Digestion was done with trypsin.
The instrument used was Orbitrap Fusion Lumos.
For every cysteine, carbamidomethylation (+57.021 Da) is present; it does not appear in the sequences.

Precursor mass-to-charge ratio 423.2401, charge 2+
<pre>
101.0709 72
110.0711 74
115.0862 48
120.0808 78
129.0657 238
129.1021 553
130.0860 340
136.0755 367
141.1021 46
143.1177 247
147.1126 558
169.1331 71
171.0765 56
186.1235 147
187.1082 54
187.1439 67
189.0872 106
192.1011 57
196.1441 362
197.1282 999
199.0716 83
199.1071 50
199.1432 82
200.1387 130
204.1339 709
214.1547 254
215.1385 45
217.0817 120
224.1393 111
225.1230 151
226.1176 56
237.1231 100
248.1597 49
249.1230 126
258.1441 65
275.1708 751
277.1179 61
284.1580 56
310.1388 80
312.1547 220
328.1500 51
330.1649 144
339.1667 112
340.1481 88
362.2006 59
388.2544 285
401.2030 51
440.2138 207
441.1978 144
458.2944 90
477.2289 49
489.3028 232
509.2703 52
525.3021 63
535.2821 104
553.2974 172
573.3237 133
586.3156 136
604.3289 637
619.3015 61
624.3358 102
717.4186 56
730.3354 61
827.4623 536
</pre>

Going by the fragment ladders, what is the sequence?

The precursor at m/z 423.2401, charge 2+, has a neutral mass of 844.466 Da.

In the y series, reading runs from the C-terminus and begins at water plus a proton (19.018):
y1 147.1126: +128.0948 = K
y2 204.1339: +57.0213 = G
y3 275.1708: +71.0369 = A
y4 388.2544: +113.0836 = L/I
y5 489.3028: +101.0484 = T
y6 604.3289: +115.0261 = D
y7 717.4186: +113.0897 = L/I
Taking the last y ion from MH+ leaves 128.05 = Q

Match: QIDTLAGK, calculated mass 844.465 Da. The mass differences alone cannot distinguish L from I.

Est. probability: 0.99
What each peak is: {"int TL-H2O": 197.1282, "y(3)": 275.1708, "y(2)": 204.1339, "y(6)": 604.3289, "y(1)": 147.1126, "y(1)-H2O": 129.1021, "y(1)-NH3": 130.0860, "y(4)": 388.2544, "a(2)": 214.1547, "int AG": 129.0657, "y(5)": 489.3028, "int IDT-H2O": 312.1547, "b(4)-H2O": 440.2138, "b(5)-H2O": 553.2974, "b(2)-NH3": 225.1230, "y(2)-H2O": 186.1235, "int IDT": 330.1649, "b(4)-NH3": 441.1978, "y(6)-H2O": 586.3156, "int DT": 217.0817, "b(3)-H2O": 339.1667, "b(2)-H2O": 224.1393, "int DT-CO": 189.0872, "b(6)-H2O": 624.3358, "b(3)-NH3": 340.1481, "int DT-H2O": 199.0716, "a(1)": 101.0709, "int TL-CO": 187.1439, "y(3)-NH3": 258.1441, "y(7)": 717.4186, "y(2)-NH3": 187.1082, "int DTLA": 401.2030, "int TL": 215.1385}